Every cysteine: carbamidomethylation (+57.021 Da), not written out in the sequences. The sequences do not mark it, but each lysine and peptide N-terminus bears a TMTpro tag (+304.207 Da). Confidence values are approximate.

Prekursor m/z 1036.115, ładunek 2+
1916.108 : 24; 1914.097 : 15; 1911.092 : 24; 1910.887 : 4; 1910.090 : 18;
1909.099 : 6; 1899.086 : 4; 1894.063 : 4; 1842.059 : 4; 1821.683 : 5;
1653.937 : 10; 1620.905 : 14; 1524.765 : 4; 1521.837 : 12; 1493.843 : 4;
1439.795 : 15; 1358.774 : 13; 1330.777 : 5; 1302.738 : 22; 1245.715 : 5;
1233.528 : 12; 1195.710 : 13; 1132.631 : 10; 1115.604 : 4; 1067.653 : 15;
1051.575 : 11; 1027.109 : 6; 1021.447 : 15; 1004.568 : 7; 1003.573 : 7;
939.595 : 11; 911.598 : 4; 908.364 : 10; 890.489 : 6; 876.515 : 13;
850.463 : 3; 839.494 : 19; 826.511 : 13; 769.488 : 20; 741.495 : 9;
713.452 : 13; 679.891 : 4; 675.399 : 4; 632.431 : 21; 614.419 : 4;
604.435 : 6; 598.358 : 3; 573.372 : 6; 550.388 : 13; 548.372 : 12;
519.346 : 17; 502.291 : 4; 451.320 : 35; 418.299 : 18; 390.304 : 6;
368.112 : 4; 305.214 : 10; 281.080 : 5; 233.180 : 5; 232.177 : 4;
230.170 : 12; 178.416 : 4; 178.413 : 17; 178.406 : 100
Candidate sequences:
1. LTLHGLQQYYVK, 99%
Calculated monoisotopic mass: 2070.2123 Da | Explained intensity: 50% | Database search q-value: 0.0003 | Measured neutral mass: 2070.215 Da
Marked peaks:
* 305.214 = intact tag
* 390.304 = a1+
* 418.299 = b1+
* 451.320 = y1+
* 519.346 = b2+
* 550.388 = y2+
* 598.358 = b8++
* 604.435 = a3+
* 614.419 = b3-H2O+
* 632.431 = b3+
* 679.891 = b9++
* 713.452 = y3+
* 741.495 = a4+
* 769.488 = b4+
* 826.511 = b5+
* 876.515 = y4+
* 911.598 = a6+
* 939.595 = b6+
* 1004.568 = y5+
* 1027.109 = p-H2O++
* 1067.653 = b7+
* 1115.604 = y6-NH3+
* 1132.631 = y6+
* 1195.710 = b8+
* 1245.715 = y7+
* 1302.738 = y8+
* 1330.777 = a9+
* 1358.774 = b9+
* 1439.795 = y9+
* 1493.843 = a10+
* 1521.837 = b10+
* 1620.905 = b11+
* 1653.937 = y11+

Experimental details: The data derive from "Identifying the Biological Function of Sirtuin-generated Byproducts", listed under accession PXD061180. Species of origin: Homo sapiens. Protein cleavage by trypsin. Instrument = Orbitrap Fusion Lumos; fragmentation = HCD.